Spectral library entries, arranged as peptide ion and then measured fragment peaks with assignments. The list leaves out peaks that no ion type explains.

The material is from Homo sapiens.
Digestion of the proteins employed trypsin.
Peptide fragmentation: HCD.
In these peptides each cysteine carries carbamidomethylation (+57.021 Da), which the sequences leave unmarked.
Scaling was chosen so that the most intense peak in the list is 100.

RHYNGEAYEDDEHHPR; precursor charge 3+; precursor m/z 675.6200
136.08 45 imm. Y
175.12 27 y1
272.17 100 y2
273.65 21 y4++
379.17 34 b6++
409.23 39 y3
414.69 34 b7++
546.29 30 y4
757.34 39 b6
828.37 56 b7
905.39 37 y7
991.44 24 b8
1034.42 31 y8
1479.59 17 b12
Est. probability: 99%